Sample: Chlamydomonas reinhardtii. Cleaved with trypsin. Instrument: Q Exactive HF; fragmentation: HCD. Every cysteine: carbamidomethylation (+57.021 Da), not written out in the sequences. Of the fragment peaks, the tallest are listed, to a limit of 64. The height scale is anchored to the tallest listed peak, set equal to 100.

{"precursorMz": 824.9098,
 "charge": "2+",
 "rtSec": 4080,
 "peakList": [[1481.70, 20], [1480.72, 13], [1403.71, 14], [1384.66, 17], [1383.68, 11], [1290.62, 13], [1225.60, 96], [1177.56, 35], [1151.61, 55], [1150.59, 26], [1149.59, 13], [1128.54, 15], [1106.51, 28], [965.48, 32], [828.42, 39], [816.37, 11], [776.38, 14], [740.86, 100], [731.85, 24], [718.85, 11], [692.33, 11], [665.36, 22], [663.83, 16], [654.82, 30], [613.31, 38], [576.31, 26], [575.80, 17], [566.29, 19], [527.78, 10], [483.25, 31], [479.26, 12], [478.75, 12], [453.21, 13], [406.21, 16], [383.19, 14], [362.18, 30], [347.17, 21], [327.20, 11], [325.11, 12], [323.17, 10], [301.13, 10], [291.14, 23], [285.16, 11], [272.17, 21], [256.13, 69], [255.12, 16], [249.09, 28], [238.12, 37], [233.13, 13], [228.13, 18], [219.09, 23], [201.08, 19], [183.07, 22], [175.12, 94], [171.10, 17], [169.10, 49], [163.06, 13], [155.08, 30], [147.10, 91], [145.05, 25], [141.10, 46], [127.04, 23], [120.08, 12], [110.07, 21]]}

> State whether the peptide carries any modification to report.
The answer is no.

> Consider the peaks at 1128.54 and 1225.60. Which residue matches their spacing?
The two peaks differ by 97.06; this matches proline (P), residue mass 97.05.

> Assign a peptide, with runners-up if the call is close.
#1 PAPGTPYHYVIYDR - 99%

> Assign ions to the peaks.
740.86 y12^2
1225.60 y9
175.12 y1
256.13 int. PGT
169.10 b2
141.10 a2
828.42 y6
613.31 y9^2
238.12 int. PGT-H2O
965.48 y7
483.25 y7^2
155.08 int. PG
654.82 y10-H2O^2
731.85 y12-H2O^2
665.36 y5
110.07 immonium H
566.29 y4
663.83 y10^2
406.21 b5-H2O
1128.54 y8
776.38 y13^2
453.21 y3
1480.72 y12
1383.68 y11
692.33 y11^2
301.13 int. YH
323.17 b4

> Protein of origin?
Uncharacterized protein (CHLRE_12g495250v5, A0A2K3D212), residues 164 to 177.